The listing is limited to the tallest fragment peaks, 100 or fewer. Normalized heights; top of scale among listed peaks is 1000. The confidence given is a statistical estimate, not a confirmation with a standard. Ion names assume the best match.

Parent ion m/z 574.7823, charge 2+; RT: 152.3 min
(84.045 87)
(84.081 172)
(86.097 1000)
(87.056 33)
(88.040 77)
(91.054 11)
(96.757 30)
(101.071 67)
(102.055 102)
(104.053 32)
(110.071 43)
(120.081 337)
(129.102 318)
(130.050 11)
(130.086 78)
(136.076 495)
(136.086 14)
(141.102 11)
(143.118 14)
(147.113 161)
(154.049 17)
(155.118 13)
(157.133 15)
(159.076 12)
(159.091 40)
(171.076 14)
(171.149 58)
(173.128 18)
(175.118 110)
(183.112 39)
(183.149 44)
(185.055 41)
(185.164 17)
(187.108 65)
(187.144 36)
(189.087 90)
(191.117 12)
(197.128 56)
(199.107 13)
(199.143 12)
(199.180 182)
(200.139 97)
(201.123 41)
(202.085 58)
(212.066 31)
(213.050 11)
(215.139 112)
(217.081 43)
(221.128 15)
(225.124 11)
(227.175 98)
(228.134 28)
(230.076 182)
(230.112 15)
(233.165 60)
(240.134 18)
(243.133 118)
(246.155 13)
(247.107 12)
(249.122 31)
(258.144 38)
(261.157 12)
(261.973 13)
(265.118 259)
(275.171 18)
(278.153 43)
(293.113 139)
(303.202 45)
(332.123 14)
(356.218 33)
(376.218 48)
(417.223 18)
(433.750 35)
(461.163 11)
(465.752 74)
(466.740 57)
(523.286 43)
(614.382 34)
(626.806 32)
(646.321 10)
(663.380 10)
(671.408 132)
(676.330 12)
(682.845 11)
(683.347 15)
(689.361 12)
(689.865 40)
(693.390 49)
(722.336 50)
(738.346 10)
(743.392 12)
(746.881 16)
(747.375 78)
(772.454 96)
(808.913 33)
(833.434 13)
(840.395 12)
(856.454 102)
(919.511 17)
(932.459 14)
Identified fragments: {"84.045": "immonium E-H2O", "84.081": "immonium K-NH3", "86.097": "immonium L/I", "101.071": "immonium Q", "102.055": "immonium E", "120.081": "immonium F", "129.102": "y1-H2O+", "130.086": "y1-NH3+", "136.076": "immonium Y", "147.113": "y1+", "221.128": "internal FT-CO", "230.112": "internal TQ", "233.165": "internal IF-CO", "249.122": "internal FT", "258.144": "y2-NH3+", "261.157": "internal IF", "265.118": "a2+", "275.171": "y2+", "293.113": "b2+", "376.218": "y3+", "523.286": "y4+", "693.390": "y6+", "856.454": "y7+"}
Match: YEYGIFTQK 99%
Modified residues: none
Formula: C55H77N11O16
Calculated mass: 1147.5550 Da
Mass error: -4.3 ppm
Intensity explained: 54%
Bonds covered: 6 of 8
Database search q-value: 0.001
Measured neutral mass: 1147.550 Da

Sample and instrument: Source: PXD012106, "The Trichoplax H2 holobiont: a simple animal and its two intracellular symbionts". The sample was obtained from Trichoplax sp. H2. Sample conditions: material: whole animals. Enzymatic digestion was performed using trypsin. For these measurements the instrument was Q Exactive and fragmentation was done by HCD.